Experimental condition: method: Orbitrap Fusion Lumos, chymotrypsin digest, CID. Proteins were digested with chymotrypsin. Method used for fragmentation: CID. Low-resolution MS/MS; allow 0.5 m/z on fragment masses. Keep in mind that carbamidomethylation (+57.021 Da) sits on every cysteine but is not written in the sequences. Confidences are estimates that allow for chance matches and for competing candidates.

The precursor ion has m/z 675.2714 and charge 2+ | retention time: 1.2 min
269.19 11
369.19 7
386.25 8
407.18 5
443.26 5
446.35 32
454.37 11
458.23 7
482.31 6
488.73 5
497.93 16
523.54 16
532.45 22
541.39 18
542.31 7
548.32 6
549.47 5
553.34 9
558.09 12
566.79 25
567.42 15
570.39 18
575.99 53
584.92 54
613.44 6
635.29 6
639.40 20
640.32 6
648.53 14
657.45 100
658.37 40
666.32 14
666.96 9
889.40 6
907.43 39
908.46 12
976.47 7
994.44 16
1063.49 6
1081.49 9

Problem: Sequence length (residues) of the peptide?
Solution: The peptide is 13 residues long.

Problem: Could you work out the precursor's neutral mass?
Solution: A neutral mass of 1348.528 Da follows from (m/z − 1.00728) × 2.

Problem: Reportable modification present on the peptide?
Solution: No, there is none to report.

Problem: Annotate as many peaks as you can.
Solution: [(269.19, "y2 +SY"), (548.32, "b5"), (635.29, "b6 +S"), (907.43, "b9 +SGQ"), (454.37, "b9++"), (994.44, "b10 +S"), (497.93, "b10++"), (1081.49, "b11 +S"), (541.39, "b11++"), (584.92, "b12++ +S"), (553.34, "y5-H2O"), (976.47, "b10-H2O"), (1063.49, "b11-H2O"), (666.32, "prec-H2O++"), (908.46, "b9 isotope")]

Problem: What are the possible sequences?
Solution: GHHESSSGQSSSY - 99%

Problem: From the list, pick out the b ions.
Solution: b5, b6, b9, b10, b11 and b12.

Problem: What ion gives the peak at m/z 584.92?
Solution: Identity of m/z 584.92: b12++ - the first 12 residues (GHHESSSGQSSS), charge 2+.

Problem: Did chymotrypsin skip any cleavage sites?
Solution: None.